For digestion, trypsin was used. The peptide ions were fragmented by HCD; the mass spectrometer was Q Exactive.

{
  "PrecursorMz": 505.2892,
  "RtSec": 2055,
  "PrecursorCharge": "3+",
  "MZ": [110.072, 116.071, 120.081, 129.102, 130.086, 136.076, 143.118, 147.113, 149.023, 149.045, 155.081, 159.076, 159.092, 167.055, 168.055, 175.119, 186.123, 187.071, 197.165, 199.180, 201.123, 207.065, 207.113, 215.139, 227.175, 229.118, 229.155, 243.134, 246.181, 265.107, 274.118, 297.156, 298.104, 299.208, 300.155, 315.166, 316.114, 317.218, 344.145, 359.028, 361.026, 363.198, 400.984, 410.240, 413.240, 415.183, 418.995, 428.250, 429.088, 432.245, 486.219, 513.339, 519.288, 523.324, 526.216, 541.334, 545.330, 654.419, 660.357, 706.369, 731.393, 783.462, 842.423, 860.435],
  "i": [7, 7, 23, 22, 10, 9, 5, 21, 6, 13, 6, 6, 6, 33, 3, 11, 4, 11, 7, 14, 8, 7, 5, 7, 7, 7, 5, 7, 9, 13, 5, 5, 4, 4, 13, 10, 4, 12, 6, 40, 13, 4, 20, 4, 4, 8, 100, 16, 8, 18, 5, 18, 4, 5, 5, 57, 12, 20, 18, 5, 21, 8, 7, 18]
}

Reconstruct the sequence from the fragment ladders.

Precursor m/z 505.2892, charge 3+, neutral mass 1512.846 Da.

y ladder from the C-terminus, baseline water + proton = 19.018:
y1 147.113: +128.095 = K
y2 246.181: +99.068 = V
y3 317.218: +71.037 = A
y4 432.245: +115.027 = D
y5 545.330: +113.085 = L/I
y6 660.357: +115.027 = D
y7 731.393: +71.036 = A
y8 860.435: +129.042 = E
From the last y ion to the intact peptide (MH+): 653.42 = unidentified residues

b ladder, read from the N-terminal end, beginning with a proton (1.007):
b2 186.123: +185.116 = a gap consistent with G + K
b3 315.166: +129.043 = E
b4 428.250: +113.084 = L/I
b5 541.334: +113.084 = L/I
b6 654.419: +113.085 = L/I
b7 783.462: +129.043 = E

Partial sequence: {185.116}ELLLEADLDAVK. Mass does not tell L from I, so L stands for either.

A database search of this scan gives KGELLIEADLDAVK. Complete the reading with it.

185.116 = KG (calculated 185.116)
Whole peptide: calculated 1512.840 Da, measured 1512.846.

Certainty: 0.99
Assignments: {"147.11": "y1", "246.18": "y2", "317.22": "y3", "432.25": "y4", "545.33": "y5", "660.36": "y6", "731.39": "y7", "860.44": "y8", "186.12": "b2", "315.17": "b3", "428.25": "b4", "541.33": "b5", "654.42": "b6", "783.46": "b7", "129.10": "y1-H2O", "130.09": "y1-NH3", "229.16": "y2-NH3", "299.21": "y3-H2O", "842.42": "y8-H2O", "297.16": "b3-H2O", "410.24": "b4-H2O", "523.32": "b5-H2O", "513.34": "a5", "298.10": "internal EAD-H2O", "300.16": "internal GEL", "316.11": "internal EAD", "344.15": "internal DLD", "413.24": "internal GELL", "415.18": "internal ADLD"}